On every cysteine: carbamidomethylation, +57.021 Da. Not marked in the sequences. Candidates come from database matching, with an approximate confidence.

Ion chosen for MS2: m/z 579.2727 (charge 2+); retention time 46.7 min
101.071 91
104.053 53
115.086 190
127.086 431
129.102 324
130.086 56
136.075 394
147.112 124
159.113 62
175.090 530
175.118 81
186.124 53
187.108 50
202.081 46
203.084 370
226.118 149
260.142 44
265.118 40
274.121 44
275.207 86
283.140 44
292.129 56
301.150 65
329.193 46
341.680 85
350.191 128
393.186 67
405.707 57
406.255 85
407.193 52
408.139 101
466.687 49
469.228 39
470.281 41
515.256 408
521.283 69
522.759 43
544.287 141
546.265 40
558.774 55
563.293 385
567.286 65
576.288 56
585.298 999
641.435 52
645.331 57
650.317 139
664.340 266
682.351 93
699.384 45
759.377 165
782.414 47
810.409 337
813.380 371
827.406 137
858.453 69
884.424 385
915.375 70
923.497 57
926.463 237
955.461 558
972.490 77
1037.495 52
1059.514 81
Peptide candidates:
1. AMAGYTPYQR, probability 99%
Modified residues: none | Theoretical neutral mass: 1156.5335 Da | Matched intensity: 35% | From protein: RagB/SusD family nutrient uptake outer membrane protein (DWX27_11320, A0AAQ0LNP2) | Residues: 260-269 | Precursor neutral mass: 1156.531 Da | Order taken from the database: A1-M2, P7-Q9
Identified fragments:
101.071: imm(Q)
104.053: imm(M)
136.075: imm(Y)
175.090: a2
175.118: y1
203.084: b2
274.121: b3
292.129: AGY internal
469.228: y8-H2O^2+
546.265: y4-NH3
563.293: y4
664.340: y5
827.406: y6
884.424: y7
955.461: y8
Further peaks fit a co-eluting peptide: LREADPQLYEDMKK, charge 3, m/z 579.29; its peaks: y1 147.112, y2 275.207, b5 585.298, y5 650.317, b6 682.351, b7 810.409, y6 813.380, b8 923.497, y7 926.463

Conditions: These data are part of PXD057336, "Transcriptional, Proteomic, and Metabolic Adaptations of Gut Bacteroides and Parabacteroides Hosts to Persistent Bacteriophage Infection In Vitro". The peptides come from proteins digested with trypsin. These are HCD spectra acquired on Orbitrap Exploris 480.